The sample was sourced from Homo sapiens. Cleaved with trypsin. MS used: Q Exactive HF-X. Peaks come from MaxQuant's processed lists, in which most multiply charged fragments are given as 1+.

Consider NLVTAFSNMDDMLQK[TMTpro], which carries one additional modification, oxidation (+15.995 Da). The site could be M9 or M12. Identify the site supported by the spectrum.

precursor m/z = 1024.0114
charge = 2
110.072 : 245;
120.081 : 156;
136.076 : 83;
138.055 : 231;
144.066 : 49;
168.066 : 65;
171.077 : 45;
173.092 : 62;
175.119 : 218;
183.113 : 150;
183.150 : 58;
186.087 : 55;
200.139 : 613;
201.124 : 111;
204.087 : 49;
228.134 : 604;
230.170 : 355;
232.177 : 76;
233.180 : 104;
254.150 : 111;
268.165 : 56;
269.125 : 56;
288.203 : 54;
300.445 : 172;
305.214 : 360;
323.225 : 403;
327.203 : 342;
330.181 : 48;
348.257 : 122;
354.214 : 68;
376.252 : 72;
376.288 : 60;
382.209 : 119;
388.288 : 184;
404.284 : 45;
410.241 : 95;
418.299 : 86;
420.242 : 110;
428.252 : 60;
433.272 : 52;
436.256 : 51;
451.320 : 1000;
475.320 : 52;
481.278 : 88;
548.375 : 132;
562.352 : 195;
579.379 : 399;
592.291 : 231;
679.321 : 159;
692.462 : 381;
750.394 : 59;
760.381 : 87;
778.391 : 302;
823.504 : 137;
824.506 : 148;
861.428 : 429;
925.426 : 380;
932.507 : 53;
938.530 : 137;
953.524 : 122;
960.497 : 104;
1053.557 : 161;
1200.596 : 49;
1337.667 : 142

Result: site M9, NLVTAFSNM[Oxidation]DDMLQK[TMTpro]. Take y4 at 823.504, y5 at 938.530 and y6 at 1053.557: this evidence fits M9 and not M12.

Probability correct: 0.99
Matched peaks:
imm F 120.081
int. TA 173.092
int. VT-H2O 183.113
a2 200.139
int. VT 201.124
b2 228.134
tag ion 305.214
b3 327.203
b4-H2O 410.241
b4 428.252
y1 451.320
b5-H2O 481.278
y2-NH3 562.352
y2 579.379
y7-NH3++ 592.291
y3 692.462
y4 823.504
y5 938.530
y6 1053.557
y7 1200.596
y9-CH4SO 1337.667